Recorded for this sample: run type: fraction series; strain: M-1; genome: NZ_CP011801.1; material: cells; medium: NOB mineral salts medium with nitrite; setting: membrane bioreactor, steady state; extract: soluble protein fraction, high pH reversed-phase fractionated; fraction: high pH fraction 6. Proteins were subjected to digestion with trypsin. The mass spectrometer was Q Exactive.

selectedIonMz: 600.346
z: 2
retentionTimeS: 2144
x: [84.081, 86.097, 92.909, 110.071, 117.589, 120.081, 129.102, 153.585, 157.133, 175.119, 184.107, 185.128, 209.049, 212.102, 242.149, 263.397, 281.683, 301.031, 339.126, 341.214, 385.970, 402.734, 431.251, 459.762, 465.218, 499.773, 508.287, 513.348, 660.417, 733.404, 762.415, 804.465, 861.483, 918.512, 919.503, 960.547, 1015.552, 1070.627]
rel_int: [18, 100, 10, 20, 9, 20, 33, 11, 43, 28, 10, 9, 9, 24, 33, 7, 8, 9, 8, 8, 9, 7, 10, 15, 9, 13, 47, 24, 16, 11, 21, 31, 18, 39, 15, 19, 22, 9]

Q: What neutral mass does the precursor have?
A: 1198.677 Da, found by subtracting 1.00728 from the m/z and multiplying the difference by 2.

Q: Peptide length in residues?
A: Number of residues: 11.

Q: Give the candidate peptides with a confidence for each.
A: AIPNGSFPLKR (confident)

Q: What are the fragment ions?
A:
* 84.081 = immonium K-NH3
* 86.097 = immonium L/I
* 120.081 = immonium F
* 157.133 = a(2)
* 175.119 = y(1)
* 184.107 = int(PN-CO)
* 185.128 = b(2)
* 212.102 = int(PN)
* 402.734 = y(7)²⁺
* 459.762 = y(8)²⁺
* 499.773 = y(9)-NH3²⁺
* 508.287 = y(9)²⁺
* 513.348 = y(4)
* 660.417 = y(5)
* 804.465 = y(7)
* 918.512 = y(8)
* 1015.552 = y(9)

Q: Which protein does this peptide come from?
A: Uncharacterized protein (NITMOv2_4591, A0A0K2GJ39), residues 164 to 174.